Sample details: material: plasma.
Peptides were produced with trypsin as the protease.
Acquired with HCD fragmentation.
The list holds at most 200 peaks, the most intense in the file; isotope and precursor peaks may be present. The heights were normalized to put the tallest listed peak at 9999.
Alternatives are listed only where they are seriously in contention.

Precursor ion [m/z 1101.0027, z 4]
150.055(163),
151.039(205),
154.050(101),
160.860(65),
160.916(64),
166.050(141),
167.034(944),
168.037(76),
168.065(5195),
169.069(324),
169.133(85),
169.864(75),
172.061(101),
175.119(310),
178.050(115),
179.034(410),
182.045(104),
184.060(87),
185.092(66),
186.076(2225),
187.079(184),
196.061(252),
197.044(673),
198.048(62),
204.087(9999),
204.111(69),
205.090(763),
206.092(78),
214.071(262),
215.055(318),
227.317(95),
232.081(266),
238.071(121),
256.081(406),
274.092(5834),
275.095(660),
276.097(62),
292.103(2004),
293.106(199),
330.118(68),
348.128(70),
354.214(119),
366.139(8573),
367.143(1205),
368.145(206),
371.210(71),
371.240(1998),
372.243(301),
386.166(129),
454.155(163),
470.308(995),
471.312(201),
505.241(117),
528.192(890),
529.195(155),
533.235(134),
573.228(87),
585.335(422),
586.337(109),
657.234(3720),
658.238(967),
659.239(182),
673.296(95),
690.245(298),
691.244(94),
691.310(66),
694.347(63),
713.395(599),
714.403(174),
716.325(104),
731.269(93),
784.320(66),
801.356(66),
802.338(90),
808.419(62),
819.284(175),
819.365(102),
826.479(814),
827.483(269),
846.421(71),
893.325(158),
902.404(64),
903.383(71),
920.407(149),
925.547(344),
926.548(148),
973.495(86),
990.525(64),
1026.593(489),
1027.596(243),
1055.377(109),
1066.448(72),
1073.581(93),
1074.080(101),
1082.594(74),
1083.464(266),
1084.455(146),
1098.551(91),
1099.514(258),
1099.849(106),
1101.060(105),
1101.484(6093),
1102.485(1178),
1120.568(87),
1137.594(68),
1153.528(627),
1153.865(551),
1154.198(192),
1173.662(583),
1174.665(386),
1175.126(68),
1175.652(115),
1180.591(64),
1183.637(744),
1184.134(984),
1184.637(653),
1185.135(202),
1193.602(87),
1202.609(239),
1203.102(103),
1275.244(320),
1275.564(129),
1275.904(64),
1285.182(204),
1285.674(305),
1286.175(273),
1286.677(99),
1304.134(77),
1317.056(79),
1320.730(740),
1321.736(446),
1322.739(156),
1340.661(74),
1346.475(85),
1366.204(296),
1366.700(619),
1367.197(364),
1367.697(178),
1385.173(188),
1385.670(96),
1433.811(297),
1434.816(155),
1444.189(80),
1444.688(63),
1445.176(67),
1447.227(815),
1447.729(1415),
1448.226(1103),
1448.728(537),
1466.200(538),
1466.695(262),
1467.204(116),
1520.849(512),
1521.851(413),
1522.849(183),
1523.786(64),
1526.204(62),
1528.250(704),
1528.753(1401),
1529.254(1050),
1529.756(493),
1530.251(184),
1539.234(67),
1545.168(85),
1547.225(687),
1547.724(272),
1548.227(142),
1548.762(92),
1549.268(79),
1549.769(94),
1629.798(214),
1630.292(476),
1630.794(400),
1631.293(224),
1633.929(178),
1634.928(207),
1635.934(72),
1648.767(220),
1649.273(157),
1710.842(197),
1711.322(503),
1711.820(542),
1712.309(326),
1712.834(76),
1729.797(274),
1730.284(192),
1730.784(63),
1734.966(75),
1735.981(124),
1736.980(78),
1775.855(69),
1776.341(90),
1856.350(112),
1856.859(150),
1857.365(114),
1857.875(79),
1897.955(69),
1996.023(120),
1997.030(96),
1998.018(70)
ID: VSN(HexNAc4Hex7NeuAc1)QTLSLFFTVLQDVPVR
Assignment confidence: 90%
Mods: an N-glycan of composition HexNAc4Hex7NeuAc1 on N3; Molecular formula: C184H298N30O92; Precursor mass error: +5.8 ppm; Measured neutral mass: 4399.982 Da; Order taken from the database: V1-T5, P17-V18
Peak labels: 204.087 (HexNAc oxonium) | 366.139 (HexHexNAc oxonium) | 274.092 (NeuAc-H2O oxonium) | 168.065 (HexNAc-2H2O oxonium) | 657.234 (HexHexNAcNeuAc oxonium) | 186.076 (HexNAc-H2O oxonium) | 292.103 (NeuAc oxonium) | 371.240 (y3) | 1447.729 (Y4²⁺ M+1) | 1528.753 (Y5²⁺ M+1) | 367.143 (HexHexNAc oxonium M+1) | 1448.226 (Y4²⁺ M+2) | 1529.254 (Y5²⁺ M+2) | 470.308 (y4) | 1184.134 (Y1²⁺ M+1) | 658.238 (HexHexNAcNeuAc oxonium M+1) | 528.192 (Hex2HexNAc oxonium) | 1447.227 (Y4²⁺) | 826.479 (y7) | 205.090 (HexNAc oxonium M+1) | 1183.637 (Y1²⁺) | 1320.730 (y11) | 1528.250 (Y5²⁺) | 275.095 (NeuAc-H2O oxonium M+1) | 1184.637 (Y1²⁺ M+2) | 1366.700 (Y3²⁺ M+1) | 713.395 (y6) | 1173.662 (y10) | 1448.728 (Y4²⁺ M+3) | 1520.849 (y13) | 1529.756 (Y5²⁺ M+3) | 1026.593 (y9) | 1321.736 (y11 M+1) | 585.335 (y5) | 1521.851 (y13 M+1) | 1174.665 (y10 M+1) | 1367.197 (Y3²⁺ M+2) | 925.547 (y8) | 169.069 (HexNAc-2H2O oxonium M+1) | 175.119 (y1) | 1285.674 (Y2²⁺ M+1) | 372.243 (y3 M+1) | 1433.811 (y12) | 1366.204 (Y3²⁺) | 1286.175 (Y2²⁺ M+2) | 827.483 (y7 M+1) | 1027.596 (y9 M+1) | 1634.928 (y14 M+1) | 368.145 (HexHexNAc oxonium M+2) | 1285.182 (Y2²⁺) | 1185.135 (Y1²⁺ M+3) | 471.312 (y4 M+1) | 293.106 (NeuAc oxonium M+1) | 187.079 (HexNAc-H2O oxonium M+1) | 1522.849 (y13 M+2) | 659.239 (HexHexNAcNeuAc oxonium M+2) | 1633.929 (y14) | 1367.697 (Y3²⁺ M+3) | 714.403 (y6 M+1) | 1322.739 (y11 M+2) | 1434.816 (y12 M+1) | 529.195 (Hex2HexNAc oxonium M+1) | 926.548 (y8 M+1) | 354.214 (y3-NH3) | 586.337 (y5 M+1) | 1286.677 (Y2²⁺ M+3) | 206.092 (HexNAc oxonium M+2) | 1635.934 (y14 M+2) | 276.097 (NeuAc-H2O oxonium M+2)